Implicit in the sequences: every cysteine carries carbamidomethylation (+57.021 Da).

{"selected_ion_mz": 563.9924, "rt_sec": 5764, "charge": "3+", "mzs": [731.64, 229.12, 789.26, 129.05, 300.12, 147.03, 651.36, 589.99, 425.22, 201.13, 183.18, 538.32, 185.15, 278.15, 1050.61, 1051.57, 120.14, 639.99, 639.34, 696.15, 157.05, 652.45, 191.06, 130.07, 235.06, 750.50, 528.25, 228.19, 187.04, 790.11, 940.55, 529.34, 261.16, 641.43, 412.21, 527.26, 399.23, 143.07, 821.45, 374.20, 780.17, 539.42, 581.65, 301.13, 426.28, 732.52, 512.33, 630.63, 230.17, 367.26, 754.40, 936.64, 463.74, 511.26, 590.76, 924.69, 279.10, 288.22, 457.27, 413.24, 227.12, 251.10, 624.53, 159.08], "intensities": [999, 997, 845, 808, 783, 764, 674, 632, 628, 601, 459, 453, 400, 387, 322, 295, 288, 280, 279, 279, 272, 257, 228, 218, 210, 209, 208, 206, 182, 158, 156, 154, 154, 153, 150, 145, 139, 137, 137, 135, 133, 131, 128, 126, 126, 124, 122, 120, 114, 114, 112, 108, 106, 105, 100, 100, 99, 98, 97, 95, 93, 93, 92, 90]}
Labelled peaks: 147.03 is y1 | 278.15 is y2 | 425.22 is y3 | 538.32 is y4 | 651.36 is y5 | 750.50 is y6 | 821.45 is y7 | 1050.61 is y9 | 589.99 is y10²⁺ | 639.34 is y11²⁺ | 696.15 is y12²⁺ | 731.64 is y13²⁺ | 789.26 is y14²⁺ | 229.12 is b2 | 300.12 is b3 | 512.33 is b5 | 940.55 is b9 | 129.05 is y1-H2O | 261.16 is y2-NH3 | 511.26 is b10-H2O²⁺ | 624.53 is b12-H2O²⁺ | 201.13 is a2 | 120.14 is Imm-F | 426.28 is y3 isotope | 539.42 is y4 isotope | 652.45 is y5 isotope
Putative IDs: {"IDALVKDNAVLLFMK": "99%"}
Molecular formula: C78H132N18O21S; Theoretical neutral mass: 1688.9535 Da; Precursor mass error: +1.1 ppm; Bonds covered: 13 of 14; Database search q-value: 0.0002; Protein: Glutaredoxin (grxD, A0A147HR83); Protein positions: 9-23; Residues the ladder does not order: D7-N8

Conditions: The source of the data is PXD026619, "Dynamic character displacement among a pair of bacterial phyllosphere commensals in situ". The study's record names Rhizobium sp. Leaf68 and Sphingomonas sp. Leaf257. Proteolysis: trypsin. Tandem mass spectra were obtained on Orbitrap Fusion by means of HCD fragmentation. Fragment m/z values are accurate only to about 0.5.